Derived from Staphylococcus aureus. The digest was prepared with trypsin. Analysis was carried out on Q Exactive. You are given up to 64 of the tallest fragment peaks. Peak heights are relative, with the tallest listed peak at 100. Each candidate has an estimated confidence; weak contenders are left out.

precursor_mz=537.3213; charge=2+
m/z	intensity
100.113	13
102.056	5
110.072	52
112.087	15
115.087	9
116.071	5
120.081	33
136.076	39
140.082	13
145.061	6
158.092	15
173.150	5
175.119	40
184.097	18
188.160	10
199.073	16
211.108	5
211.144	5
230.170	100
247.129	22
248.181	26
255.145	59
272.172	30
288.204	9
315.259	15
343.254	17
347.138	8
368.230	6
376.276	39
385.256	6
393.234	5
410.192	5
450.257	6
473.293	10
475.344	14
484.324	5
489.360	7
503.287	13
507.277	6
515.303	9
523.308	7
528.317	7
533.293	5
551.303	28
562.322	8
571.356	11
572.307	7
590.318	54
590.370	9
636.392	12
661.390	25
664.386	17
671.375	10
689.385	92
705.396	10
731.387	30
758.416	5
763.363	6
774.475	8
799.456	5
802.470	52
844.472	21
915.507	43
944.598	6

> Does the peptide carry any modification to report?
Yes. Mods: a TMT 6/10/11-plex tag on the N-terminus and carbamidomethylation on C2.

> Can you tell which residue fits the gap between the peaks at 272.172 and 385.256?
A difference of 113.084 is observed; it matches leucine or isoleucine (L/I), residue mass 113.084.

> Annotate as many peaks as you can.
175.12 y1 +R, 272.17 y2 +P, 385.26 y3 +I, 484.32 y4 +V, 571.36 y5 +S, 731.39 y6 +C[Carbamidomethyl], 343.25 b1 +[TMT6plex]-L, 503.29 b2 +C[Carbamidomethyl], 590.32 b3 +S, 689.39 b4 +V, 802.47 b5 +I, 158.09 y1-NH3, 255.15 y2-NH3, 368.23 y3-NH3, 572.31 b3-H2O, 671.38 b4-H2O, 315.26 a1, 562.32 a3, 661.39 a4, 774.48 a5, 528.32 parent-H2O²⁺, 347.14 C[Carbamidomethyl]SV internal, 112.09 imm. R-NH3, 230.17 cleaved tag

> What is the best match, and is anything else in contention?
#1 [TMT6plex]-LC[Carbamidomethyl]SVIPR (confidence 99%)

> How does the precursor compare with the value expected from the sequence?
Theoretical m/z = 537.3206, thus error = +1.4 ppm.

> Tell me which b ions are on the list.
b1, b2, b3, b4 and b5.

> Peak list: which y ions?
y1, y2, y3, y4, y5 and y6.

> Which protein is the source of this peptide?
Endonuclease III (nth, Q9EUT1), residues 166 to 172; it is shared, with other genes numbering 1.